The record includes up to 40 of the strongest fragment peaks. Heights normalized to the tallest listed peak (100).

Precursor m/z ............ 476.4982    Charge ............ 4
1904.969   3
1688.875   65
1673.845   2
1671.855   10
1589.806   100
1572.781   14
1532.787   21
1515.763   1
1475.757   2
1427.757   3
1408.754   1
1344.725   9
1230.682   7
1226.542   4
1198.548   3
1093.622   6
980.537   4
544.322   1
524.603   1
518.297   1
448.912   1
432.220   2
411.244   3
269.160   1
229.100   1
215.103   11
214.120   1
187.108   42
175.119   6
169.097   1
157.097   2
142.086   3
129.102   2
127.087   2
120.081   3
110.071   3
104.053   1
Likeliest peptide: DVVGGMNHLRENGIVHR
P(correct): 0.99
Mods: none; Chemical formula: C79H131N29O24S; Monoisotopic mass: 1901.9642 Da; Explained intensity: 90%; Cleavages seen: 10 of 16; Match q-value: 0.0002
Ions assigned:
175.119: y1 +R
411.244: y3 +VH
980.537: y8
1093.622: y9 +L
1230.682: y10 +H
1344.725: y11 +N
448.912: y11^3
1475.757: y12 +M
1532.787: y13 +G
1589.806: y14 +G
1688.875: y15 +V
215.103: b2 +DV
1515.763: y13-17
1572.781: y14-17
1671.855: y15-17
187.108: a2
129.102: int. VG-28
157.097: int. VG
214.120: int. VGG
104.053: Imm-M
110.071: Imm-H

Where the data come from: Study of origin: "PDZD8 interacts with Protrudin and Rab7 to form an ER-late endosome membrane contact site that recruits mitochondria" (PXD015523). Organism(s): Homo sapiens. Sample conditions: strain: HCT116; material: cells; treatment: DSP crosslinking; extract: immunoprecipitation, on-bead tryptic digest. Proteins were subjected to digestion with trypsin. The peptides were measured on Q Exactive Plus. Multiply charged fragments may be listed at their singly charged m/z, since the data were charge-deconvoluted.